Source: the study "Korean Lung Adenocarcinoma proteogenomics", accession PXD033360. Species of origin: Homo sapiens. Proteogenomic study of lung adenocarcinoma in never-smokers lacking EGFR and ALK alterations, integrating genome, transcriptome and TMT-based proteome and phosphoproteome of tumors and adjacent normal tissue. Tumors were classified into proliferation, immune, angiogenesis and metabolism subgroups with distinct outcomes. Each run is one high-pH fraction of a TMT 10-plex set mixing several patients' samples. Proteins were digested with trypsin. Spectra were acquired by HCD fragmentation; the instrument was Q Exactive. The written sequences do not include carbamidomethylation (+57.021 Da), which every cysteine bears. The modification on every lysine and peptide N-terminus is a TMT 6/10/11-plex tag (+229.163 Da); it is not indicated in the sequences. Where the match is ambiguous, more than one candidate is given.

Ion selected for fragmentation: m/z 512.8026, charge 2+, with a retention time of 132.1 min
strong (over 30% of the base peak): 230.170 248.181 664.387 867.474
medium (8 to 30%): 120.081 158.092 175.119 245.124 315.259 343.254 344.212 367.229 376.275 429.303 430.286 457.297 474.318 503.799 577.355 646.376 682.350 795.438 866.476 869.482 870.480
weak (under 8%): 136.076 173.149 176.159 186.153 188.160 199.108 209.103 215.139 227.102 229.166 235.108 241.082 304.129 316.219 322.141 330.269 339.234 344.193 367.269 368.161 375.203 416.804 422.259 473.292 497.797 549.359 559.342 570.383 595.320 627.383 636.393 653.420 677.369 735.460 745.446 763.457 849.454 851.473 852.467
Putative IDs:
* LSFSVSR (prob. 99%)
Chemical formula: C43[13C]4H78N11[15N]O13
Monoisotopic mass: 1023.5916 Da
Matched intensity: 50%
Backbone bonds with an ion: 6 of 6
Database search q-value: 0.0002
Protein: Large ribosomal subunit protein mL43 (MRPL43, Q8N983)
Residues: 29-35
Order taken from the database: none
Fragment annotation: cleaved tag 230.170; b4 664.387; y1 175.119; F immonium 120.081; b3 577.355; y6 682.350; b2 430.286; b4-H2O 646.376; y1-NH3 158.092; y2-NH3 245.124; b1 343.254; a1 315.259; precursor-H2O++ 503.799; b5 763.457; a5 735.460; a4 636.393; a3 549.359; internal SFS-H2O 304.129; b5-H2O 745.446; y3-NH3 344.193; internal SFS 322.141; y5 595.320; b3-H2O 559.342